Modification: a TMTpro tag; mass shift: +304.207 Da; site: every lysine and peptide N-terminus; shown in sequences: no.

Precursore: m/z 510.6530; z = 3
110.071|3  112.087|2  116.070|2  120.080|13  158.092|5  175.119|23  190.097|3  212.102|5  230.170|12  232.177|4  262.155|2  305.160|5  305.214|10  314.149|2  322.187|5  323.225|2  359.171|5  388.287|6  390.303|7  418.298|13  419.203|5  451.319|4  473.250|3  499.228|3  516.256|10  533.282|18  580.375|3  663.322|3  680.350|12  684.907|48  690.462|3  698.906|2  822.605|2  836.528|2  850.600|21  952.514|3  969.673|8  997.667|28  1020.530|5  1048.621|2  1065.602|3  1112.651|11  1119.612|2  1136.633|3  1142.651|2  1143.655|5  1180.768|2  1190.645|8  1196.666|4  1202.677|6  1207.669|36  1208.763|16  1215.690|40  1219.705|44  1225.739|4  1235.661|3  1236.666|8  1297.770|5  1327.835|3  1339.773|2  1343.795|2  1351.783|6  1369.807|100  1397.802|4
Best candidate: IKFPNFR
Chance of being right: 99%
Mods: only the fixed ones | Chemical formula: C61[13C]14H118N14[15N]4O15 | Precursor mass error: -0.2 ppm | Backbone bonds with an ion: 5 of 6 | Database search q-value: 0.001 | Neutral mass: 1528.937 Da | Residues whose order the peaks leave open: P4-N5
Peak assignments: 112.09 -> imm(R-NH3); 120.08 -> imm(F); 158.09 -> y1-NH3+; 175.12 -> y1+; 305.16 -> y2-NH3+; 305.21 -> whole tag; 322.19 -> y2+; 359.17 -> internal FPN; 390.30 -> a1+; 418.30 -> b1+; 419.20 -> y3-NH3+; 516.26 -> y4-NH3+; 533.28 -> y4+; 663.32 -> y5-NH3+; 680.35 -> y5+; 822.61 -> a2+; 850.60 -> b2+; 969.67 -> a3+; 997.67 -> b3+; 1112.65 -> y6+; 1180.77 -> a5+; 1208.76 -> b5+

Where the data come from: organism=Mus musculus. Sample details: strain: C57BL/6J; genotype: wild type; mixed in run: ages 6, 15, 24 and 30 months. Digest: trypsin. The experiment used Orbitrap Fusion Lumos as its mass spectrometer.